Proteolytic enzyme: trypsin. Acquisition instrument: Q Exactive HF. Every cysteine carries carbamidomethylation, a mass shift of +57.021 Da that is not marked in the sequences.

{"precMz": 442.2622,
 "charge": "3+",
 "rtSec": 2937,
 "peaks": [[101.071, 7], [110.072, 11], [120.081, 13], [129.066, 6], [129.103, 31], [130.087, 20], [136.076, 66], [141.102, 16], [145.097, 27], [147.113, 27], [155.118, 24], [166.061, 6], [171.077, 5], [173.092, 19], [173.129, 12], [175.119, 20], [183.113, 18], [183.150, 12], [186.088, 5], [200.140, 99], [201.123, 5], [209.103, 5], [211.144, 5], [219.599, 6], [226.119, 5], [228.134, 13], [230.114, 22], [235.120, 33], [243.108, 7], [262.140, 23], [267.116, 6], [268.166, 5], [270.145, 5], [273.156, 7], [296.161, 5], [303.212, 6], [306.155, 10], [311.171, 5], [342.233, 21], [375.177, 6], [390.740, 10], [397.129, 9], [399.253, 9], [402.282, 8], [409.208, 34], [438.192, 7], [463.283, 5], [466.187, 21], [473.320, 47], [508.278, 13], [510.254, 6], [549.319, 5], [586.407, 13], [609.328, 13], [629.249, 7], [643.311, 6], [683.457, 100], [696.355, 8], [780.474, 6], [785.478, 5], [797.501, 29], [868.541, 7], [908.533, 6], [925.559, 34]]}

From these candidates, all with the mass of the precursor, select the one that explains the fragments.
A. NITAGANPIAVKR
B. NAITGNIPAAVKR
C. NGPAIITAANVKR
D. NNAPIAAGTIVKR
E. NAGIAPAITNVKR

A, namely NITAGANPIAVKR.

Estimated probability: 99%
Peaks accounted for:
- 683.457: y6
- 200.140: a2
- 473.320: y4
- 925.559: y9
- 797.501: y7
- 145.097: TA-CO internal
- 230.114: TAG internal
- 342.233: y6^2+
- 175.119: y1
- 173.092: TA internal
- 586.407: y5
- 228.134: b2
- 183.150: PI-CO internal
- 390.740: y7-NH3^2+
- 399.253: y7^2+
- 402.282: y3
- 243.108: GAN internal
- 101.071: AG-CO internal
- 868.541: y8
- 908.533: y9-NH3
- 129.066: AG internal
- 303.212: y2
- 780.474: y7-NH3
- 186.088: AN internal
- 311.171: b3-H2O
- 463.283: y9^2+
- 211.144: PI internal